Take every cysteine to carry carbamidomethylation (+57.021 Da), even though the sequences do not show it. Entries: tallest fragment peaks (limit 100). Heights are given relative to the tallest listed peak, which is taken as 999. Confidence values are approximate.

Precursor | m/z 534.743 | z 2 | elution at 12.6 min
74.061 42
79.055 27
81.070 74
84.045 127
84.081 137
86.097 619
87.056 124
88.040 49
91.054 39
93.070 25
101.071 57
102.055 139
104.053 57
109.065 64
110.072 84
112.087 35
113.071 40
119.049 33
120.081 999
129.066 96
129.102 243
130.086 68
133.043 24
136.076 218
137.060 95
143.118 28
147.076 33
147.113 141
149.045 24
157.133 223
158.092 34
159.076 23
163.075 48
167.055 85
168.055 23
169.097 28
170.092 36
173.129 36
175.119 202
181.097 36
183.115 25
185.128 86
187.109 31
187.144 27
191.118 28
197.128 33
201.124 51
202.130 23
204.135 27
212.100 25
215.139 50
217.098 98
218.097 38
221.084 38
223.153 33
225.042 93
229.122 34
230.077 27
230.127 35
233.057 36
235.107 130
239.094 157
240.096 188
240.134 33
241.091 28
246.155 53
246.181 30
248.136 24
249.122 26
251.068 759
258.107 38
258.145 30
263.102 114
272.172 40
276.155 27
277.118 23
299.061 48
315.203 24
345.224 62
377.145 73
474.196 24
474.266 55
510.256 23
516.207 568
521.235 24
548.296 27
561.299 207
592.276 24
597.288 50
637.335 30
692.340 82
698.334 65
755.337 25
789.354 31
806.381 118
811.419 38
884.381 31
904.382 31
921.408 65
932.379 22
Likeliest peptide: FDNMSEVAR (prob. 99%)
Modifications: none | Elemental formula: C44H69N13O16S | Calculated mass: 1067.4706 Da | Explained intensity: 32% | Bonds covered: 8 of 8 | Measured neutral mass: 1067.471 Da | Residues the ladder does not order: none
Labelled peaks:
- F immonium, 120.081
- y5, 561.299
- y1, 175.119
- E immonium, 102.055
- a2, 235.107
- E-H2O immonium, 84.045
- N immonium, 87.056
- y7, 806.381
- b2, 263.102
- y6, 692.340
- b3, 377.145
- y8, 921.408
- y3, 345.224
- M immonium, 104.053
- y4, 474.266
- y2, 246.155
- D immonium, 88.040
- R-NH3 immonium, 112.087
- y1-NH3, 158.092
- y4-NH3++, 229.122
- y7-NH3, 789.354
- y8-NH3, 904.382

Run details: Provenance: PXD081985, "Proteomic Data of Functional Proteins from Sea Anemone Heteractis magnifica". Experimental condition: organism: Heteractis magnifica; material: tentacle tissue. Protease used: trypsin. Acquisition details: instrument Q Exactive, fragmentation HCD.